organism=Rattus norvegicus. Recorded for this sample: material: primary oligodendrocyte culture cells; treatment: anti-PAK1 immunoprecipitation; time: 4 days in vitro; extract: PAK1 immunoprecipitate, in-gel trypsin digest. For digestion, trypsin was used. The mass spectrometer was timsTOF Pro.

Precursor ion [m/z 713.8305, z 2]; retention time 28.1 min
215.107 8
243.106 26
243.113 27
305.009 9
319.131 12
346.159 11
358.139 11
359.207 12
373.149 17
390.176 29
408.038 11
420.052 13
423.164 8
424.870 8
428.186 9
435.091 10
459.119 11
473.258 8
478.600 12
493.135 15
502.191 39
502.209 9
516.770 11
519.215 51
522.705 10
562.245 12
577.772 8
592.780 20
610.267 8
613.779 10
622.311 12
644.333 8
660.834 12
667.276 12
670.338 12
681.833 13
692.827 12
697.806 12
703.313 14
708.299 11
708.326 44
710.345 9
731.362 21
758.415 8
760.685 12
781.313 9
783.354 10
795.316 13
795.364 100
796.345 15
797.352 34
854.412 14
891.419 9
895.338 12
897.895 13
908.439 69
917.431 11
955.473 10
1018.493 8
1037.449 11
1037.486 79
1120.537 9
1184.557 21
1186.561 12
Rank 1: (+57.02)-NAFEISGSM(+15.99)IER
Certainty: doubtful, 35%
Measured neutral mass: 1425.646 Da
Fragment matches: y6 at 708.326, y7 at 795.364, y8 at 908.439, y9 at 1037.486, y10 at 1184.557, y10(2+) at 592.780, b2 at 243.106, b3 at 390.176, b4 at 519.215, y6-64 at 644.333, y6-17(2+) at 346.159, y7-64 at 731.362, y8-17 at 891.419, b3-17 at 373.149, b4-17 at 502.191, p-64(2+) at 681.833